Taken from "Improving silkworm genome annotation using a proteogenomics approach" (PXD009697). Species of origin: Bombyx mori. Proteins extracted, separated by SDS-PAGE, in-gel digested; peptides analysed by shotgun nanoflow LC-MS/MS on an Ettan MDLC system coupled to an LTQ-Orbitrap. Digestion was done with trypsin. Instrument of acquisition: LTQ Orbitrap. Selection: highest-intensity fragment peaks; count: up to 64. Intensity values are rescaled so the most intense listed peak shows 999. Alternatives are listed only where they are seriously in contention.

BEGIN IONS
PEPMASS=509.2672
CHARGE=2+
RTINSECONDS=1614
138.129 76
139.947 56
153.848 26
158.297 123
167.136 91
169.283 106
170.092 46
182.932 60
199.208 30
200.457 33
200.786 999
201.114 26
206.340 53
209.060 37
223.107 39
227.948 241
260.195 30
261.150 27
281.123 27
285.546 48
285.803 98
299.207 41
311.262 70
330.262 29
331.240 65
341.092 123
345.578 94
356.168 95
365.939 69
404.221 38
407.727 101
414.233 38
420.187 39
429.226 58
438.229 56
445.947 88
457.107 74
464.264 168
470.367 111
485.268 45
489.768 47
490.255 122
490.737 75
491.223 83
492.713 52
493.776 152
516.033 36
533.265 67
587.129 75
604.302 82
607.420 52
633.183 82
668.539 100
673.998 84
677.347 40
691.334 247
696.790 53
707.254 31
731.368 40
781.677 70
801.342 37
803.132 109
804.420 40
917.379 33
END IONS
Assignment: AAALSAETGAR (fairly high)
Modified residues: none
Chemical formula: C41H72N14O16
Calculated mass: 1016.5251 Da
Cleavages seen: 6 of 10
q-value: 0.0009
Source protein: K Homology domain-containing protein (A0A8R2QUL6)
Position in protein: 240-250
Marked peaks:
y7+ 691.334
y6+ 604.302
y5+ 533.265
y9-H2O++ 429.226
y9++ 438.229
b6+ 485.268
y8+ 804.420
b5+ 414.233
y4+ 404.221